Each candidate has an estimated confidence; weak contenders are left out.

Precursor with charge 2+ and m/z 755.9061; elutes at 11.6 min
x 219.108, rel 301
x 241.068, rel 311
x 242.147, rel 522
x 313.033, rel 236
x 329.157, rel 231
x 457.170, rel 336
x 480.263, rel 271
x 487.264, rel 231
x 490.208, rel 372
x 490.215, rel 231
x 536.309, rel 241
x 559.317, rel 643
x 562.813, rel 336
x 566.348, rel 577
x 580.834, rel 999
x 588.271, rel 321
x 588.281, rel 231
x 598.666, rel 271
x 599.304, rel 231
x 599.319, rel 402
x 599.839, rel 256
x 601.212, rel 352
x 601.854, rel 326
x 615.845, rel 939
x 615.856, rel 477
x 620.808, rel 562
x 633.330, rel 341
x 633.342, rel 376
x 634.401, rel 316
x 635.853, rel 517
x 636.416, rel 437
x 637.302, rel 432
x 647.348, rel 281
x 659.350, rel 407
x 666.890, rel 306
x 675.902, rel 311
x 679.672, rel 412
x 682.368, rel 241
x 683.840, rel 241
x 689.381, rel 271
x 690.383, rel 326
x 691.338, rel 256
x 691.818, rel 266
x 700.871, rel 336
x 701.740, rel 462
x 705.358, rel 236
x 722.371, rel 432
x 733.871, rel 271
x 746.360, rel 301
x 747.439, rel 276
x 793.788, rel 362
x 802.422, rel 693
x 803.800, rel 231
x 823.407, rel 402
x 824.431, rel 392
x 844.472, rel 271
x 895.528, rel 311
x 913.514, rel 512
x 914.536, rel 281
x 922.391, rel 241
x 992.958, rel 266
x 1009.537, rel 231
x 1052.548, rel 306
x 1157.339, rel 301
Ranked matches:
1) IQKDNPKVVHAFD (confidence 90%)
Theoretical neutral mass: 1509.7940 Da
Error: +2.4 ppm
Intensity explained: 6%
Protein match: CDGSH iron-sulfur domain-containing protein 1 (Cisd1, Q91WS0)
Location: 49-61
Protein's organism: Mus musculus
Stretches of unproven order: I1-N5, P6-V8, V9-A11
Fragment assignments:
ion	m/z
y5	588.281
b5	599.319
b11(2+)	615.856
b12(2+)	689.381

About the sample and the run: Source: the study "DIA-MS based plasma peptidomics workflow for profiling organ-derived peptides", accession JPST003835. The sample under study is from Mus musculus. Conditions of this sample: material: kidney; extract: endogenous peptide extract. Peptides analyzed as is, no protease digest. Mass spectrometer: timsTOF HT.